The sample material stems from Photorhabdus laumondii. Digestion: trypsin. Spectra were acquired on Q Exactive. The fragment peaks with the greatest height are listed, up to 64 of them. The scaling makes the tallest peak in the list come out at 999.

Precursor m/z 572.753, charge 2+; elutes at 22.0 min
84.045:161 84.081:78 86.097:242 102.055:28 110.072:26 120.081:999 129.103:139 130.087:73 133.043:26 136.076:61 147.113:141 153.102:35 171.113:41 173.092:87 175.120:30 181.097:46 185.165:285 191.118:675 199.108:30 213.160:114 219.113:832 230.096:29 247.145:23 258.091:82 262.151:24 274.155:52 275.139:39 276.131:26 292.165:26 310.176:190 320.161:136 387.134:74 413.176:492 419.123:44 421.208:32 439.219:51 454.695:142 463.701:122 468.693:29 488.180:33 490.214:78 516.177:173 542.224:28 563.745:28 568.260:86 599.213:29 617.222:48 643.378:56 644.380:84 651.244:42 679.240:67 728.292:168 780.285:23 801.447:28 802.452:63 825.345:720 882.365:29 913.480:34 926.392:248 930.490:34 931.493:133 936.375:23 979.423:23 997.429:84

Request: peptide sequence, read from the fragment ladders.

From precursor m/z 572.753 and charge 2+, the neutral mass comes to 1143.491 Da.

y-ion ladder, read starting at the C-terminus, from H2O plus a proton (19.018):
y1 147.113: +128.095 = K
y2 310.176: +163.063 = Y
y3 439.219: +129.043 = E
y4 568.260: +129.041 = E
y5 728.292: +160.032 = C(+57.02)
y6 825.345: +97.053 = P
y7 926.392: +101.047 = T
y8 997.429: +71.037 = A
From: last y ion; to: whole peptide (MH+); difference: 147.07 = F

b ladder from the N-terminus, baseline proton = 1.007:
b2 219.113: +218.106 = maybe A + F; order not shown
b3 320.161: +101.048 = T

For the matched peptide, FATPC[+57.0215]EEYK, the calculated mass is 1143.491 Da.

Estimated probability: 0.99
Identified fragments: 84.05 [E-H2O immonium], 84.08 [K-NH3 immonium], 102.06 [E immonium], 120.08 [F immonium], 129.10 [y1-H2O], 130.09 [y1-NH3], 133.04 [C(cam) immonium], 136.08 [Y immonium], 147.11 [y1], 171.11 [int TP-CO], 173.09 [int AT], 181.10 [int TP-H2O], 191.12 [a2], 199.11 [int TP], 219.11 [b2], 230.10 [int PC[+57.0215]-CO], 258.09 [int PC[+57.0215]], 292.17 [a3], 310.18 [y2], 320.16 [b3], 387.13 [int PC[+57.0215]E], 413.18 [y6^2+], 419.12 [int C[+57.0215]EE], 421.21 [y3-H2O], 439.22 [y3], 454.70 [y7-H2O^2+], 463.70 [y7^2+], 488.18 [int TPC[+57.0215]E], 490.21 [y8-H2O^2+], 516.18 [int PC[+57.0215]EE], 563.75 [p-H2O^2+], 568.26 [y4], 679.24 [int PC[+57.0215]EEY], 728.29 [y5], 825.35 [y6], 926.39 [y7], 979.42 [y8-H2O], 997.43 [y8]